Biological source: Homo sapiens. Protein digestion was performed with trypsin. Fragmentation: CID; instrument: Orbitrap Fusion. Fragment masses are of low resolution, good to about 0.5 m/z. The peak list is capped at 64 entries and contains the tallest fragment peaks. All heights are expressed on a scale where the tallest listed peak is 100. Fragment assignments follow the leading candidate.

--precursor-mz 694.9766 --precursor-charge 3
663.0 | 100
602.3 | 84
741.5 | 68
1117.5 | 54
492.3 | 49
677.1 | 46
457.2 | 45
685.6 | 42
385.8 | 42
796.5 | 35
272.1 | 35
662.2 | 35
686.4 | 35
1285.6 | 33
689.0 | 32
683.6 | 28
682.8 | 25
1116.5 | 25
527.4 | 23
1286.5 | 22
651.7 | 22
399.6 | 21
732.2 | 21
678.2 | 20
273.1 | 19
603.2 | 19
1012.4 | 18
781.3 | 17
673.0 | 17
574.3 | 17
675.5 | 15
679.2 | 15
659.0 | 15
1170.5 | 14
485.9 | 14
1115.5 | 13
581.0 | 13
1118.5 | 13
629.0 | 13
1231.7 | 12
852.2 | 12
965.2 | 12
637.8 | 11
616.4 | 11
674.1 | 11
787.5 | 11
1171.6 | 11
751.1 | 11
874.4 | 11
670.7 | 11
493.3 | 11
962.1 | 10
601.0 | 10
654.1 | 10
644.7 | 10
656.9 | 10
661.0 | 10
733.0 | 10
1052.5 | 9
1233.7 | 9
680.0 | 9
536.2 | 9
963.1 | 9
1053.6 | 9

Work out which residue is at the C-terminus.
R, arginine.

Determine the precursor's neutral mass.
Applying (m/z − 1.00728) × 3 yields 2081.908 Da.

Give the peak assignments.
492.3 y4, 781.3 y6 +C[Carbamidomethyl]E, 852.2 y7 +A, 1012.4 y8 +C[Carbamidomethyl], 1170.5 y10 +GT, 1285.6 y11 +D, 741.5 y13^2 +PV, 602.3 b2 +[TMTpro]-C[Carbamidomethyl]H, 399.6 b4^2 +PV, 457.2 b5^2 +D, 485.9 b6^2 +G, 536.2 b7^2 +T, 1231.7 b8 +C[Carbamidomethyl], 616.4 b8^2, 651.7 b9^2 +A, 796.5 b11^2 +C[Carbamidomethyl]E, 527.4 b7-18^2, 787.5 b11-18^2, 574.3 a2, 732.2 b10^2 or y13-18^2, 689.0 precursor-18^3, 493.3 y4 13C, 603.2 b2 13C, 1171.6 y10 13C, 1286.5 y11 13C

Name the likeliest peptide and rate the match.
[TMTpro]-C[Carbamidomethyl]HPVDGTC[Carbamidomethyl]AC[Carbamidomethyl]EPGYR [0.99]

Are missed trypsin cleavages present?
None.